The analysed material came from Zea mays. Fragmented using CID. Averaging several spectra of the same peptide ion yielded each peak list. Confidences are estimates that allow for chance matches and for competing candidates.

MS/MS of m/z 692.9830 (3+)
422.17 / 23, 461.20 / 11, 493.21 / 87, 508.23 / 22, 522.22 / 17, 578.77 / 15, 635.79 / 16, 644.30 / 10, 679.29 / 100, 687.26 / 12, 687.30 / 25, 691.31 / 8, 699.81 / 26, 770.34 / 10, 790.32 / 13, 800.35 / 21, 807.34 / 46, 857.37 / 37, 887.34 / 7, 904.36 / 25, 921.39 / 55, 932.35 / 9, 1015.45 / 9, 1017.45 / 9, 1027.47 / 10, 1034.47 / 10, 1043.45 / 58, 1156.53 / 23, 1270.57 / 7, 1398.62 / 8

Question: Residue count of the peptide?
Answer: Length: 17 residues.

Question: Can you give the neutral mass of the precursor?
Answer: The expression (m/z − 1.00728) × 3 evaluates to 2075.927 Da.

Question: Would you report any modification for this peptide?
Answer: Reportable modification: yes; deamidation on N1 and carbamidomethylation on C15.

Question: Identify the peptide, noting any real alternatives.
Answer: N[Deamidated]GFEHTLGWLNQWAC[Carbamidomethyl]SR - 0.99

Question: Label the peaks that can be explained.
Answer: y3 = 422.17, y4 = 493.21, y5 = 679.29, y6 = 807.34, y7 = 921.39, y7^2+ = 461.20, y8 = 1034.47, b6 = 687.26, b7 = 800.35, b8 = 857.37, b9 = 1043.45, b9^2+ = 522.22, b10 = 1156.53, b10^2+ = 578.77, b11 = 1270.57, b11^2+ = 635.79, b12 = 1398.62, b12^2+ = 699.81, y6-NH3 = 790.32, y7-NH3 = 904.36, y8-NH3 = 1017.45, b12-NH3^2+ = 691.31, a9 = 1015.45, parent-NH3^3+ = 687.30

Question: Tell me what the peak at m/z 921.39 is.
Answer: Peak m/z 921.39 -> y7: the last 7 residues (NQWACSR), charge 1+.

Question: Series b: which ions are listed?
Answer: b6, b7, b8, b9, b10, b11 and b12.

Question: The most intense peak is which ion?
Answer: m/z 679.29 is identified as y5, representing the last 5 residues (WACSR), charge 1+.